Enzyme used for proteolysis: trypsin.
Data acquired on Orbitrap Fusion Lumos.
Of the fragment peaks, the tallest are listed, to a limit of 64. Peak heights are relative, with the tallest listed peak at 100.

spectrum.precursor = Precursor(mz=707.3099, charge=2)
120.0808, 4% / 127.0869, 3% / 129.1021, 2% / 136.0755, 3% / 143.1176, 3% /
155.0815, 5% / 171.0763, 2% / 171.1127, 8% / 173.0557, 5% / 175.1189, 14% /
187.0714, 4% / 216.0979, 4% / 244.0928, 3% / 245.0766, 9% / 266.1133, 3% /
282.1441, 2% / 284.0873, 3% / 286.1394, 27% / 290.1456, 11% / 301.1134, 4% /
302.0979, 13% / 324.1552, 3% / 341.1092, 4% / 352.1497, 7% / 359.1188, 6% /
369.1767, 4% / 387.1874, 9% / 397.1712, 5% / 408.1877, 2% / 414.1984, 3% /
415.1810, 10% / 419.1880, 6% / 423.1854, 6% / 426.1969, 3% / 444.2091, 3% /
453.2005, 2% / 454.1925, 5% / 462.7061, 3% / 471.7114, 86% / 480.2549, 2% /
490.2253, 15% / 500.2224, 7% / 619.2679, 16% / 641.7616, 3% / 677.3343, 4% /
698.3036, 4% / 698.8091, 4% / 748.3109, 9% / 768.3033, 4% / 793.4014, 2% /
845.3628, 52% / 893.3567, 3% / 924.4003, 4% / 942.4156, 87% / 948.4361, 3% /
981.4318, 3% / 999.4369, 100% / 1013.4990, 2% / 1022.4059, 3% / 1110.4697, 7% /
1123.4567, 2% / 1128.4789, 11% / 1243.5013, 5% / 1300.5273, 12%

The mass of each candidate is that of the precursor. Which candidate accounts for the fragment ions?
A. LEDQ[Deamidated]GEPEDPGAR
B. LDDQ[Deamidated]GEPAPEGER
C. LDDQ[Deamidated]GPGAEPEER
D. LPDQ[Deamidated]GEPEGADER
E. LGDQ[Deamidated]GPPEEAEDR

E (LGDQ[Deamidated]GPPEEAEDR).

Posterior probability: 0.99
Peak annotations: y1 = 175.1189, y2 = 290.1456, y3 = 419.1880, y4 = 490.2253, y5 = 619.2679, y6 = 748.3109, y7 = 845.3628, y7++ = 423.1854, y8 = 942.4156, y8++ = 471.7114, y9 = 999.4369, y9++ = 500.2224, y10 = 1128.4789, y11 = 1243.5013, y12 = 1300.5273, b2 = 171.1127, b3 = 286.1394, b4 = 415.1810, b9 = 924.4003, y8-H2O++ = 462.7061, y9-H2O = 981.4318, y10-H2O = 1110.4697, y12-H2O++ = 641.7616, b4-H2O = 397.1712, b5-H2O = 454.1925, a2 = 143.1176, a4 = 387.1874, precursor-H2O++ = 698.3036, internal GP-CO = 127.0869, internal GP = 155.0815, internal GD = 173.0557, internal Q[Deamidated]G = 187.0714, internal DQ[Deamidated] = 245.0766, internal GDQ[Deamidated] = 302.0979, internal PPE = 324.1552, internal GDQ[Deamidated]G = 359.1188, internal PPEE = 453.2005, precursor-H2O++ isotope = 698.8091